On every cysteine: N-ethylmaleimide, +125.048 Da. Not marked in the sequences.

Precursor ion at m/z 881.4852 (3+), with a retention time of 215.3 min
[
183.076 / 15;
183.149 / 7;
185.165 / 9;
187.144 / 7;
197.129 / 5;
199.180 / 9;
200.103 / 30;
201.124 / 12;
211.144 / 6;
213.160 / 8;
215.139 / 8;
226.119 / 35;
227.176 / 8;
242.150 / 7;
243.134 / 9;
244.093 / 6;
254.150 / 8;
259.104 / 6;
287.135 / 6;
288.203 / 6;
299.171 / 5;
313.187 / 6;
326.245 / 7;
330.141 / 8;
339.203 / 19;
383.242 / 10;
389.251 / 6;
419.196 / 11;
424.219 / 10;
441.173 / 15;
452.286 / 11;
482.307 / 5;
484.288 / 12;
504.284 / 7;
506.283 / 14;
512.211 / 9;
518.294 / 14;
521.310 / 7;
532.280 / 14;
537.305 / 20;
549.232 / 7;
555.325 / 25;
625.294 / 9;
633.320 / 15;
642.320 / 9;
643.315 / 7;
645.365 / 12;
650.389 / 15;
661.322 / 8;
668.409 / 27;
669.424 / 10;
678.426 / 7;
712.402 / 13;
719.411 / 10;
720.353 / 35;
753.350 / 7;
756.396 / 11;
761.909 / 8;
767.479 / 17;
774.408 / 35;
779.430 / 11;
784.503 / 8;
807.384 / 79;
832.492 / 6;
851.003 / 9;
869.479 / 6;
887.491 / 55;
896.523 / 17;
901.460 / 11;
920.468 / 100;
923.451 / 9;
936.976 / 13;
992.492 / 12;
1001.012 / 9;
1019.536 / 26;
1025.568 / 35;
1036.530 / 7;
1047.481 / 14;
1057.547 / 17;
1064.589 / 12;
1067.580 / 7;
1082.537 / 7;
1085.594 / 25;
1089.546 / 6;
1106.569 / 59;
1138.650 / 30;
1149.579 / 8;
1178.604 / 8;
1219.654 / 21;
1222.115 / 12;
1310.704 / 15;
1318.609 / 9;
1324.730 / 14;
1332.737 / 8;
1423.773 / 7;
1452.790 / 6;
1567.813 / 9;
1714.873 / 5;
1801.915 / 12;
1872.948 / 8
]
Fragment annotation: 288.203 y2+, 389.251 y3+, 518.294 y4+, 633.320 y5+, 720.353 y6+, 807.384 y7+, 920.468 y8+, 1019.536 y9+, 1106.569 y10+, 1219.654 y11+, 1332.737 y12+, 779.430 y14++, 215.139 b2+, 419.196 b4+, 532.280 b5+, 645.365 b6+, 774.408 b7+, 887.491 b8+, 1085.594 b10+, 1310.704 b12+, 1089.546 y10-NH3+, 197.129 b2-H2O+, 254.150 b3-H2O+, 756.396 b7-H2O+, 869.479 b8-H2O+, 1067.580 b10-H2O+, 187.144 a2+, 504.284 a5+, 183.149 int. IP-CO, 185.165 int. VI-CO, 199.180 int. LL-CO, 201.124 int. LS, 211.144 int. IP, 213.160 int. VI, 226.119 int. PQ, 227.176 int. LL, 242.150 int. QL, 243.134 int. LE, 339.203 int. PQL, 424.219 int. PTPQ, 452.286 int. PQLL, 537.305 int. PTPQL, 650.389 int. PTPQLL
Peptide call: ITGM[+15.9949]LLEIPTPQLLSVISSDETLR
Match probability: 0.99
Chemical formula: C116H200N28O39S; Theoretical neutral mass: 2641.4248 Da; Error: +3.4 ppm; Matched intensity: 56%; Protein: E3 ubiquitin-protein ligase hyd (hyd, P51592); Position in protein: 2523-2546; Species: Drosophila melanogaster; Residues whose order the peaks leave open: I1-T2, G3-M4, P9-T10, P11-Q12, L23-R24
Probable second peptide in the scan: AQSGNALQASFDQWLEQVLATHVK (3+, m/z 881.12): 200.103 b2+, 287.135 b3+, 383.242 y3+, 484.288 y4+, 555.325 y5+, 642.320 b7+, 668.409 y6+, 767.479 y7+, 1318.609 b13+

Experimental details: Species of origin: Drosophila melanogaster. Experimental condition: strain: S2R+; material: cells; genotype: control knockdown (lacZ dsRNA). Proteins were cut into peptides with trypsin. Tandem mass spectra were obtained on Q Exactive Plus by means of HCD fragmentation.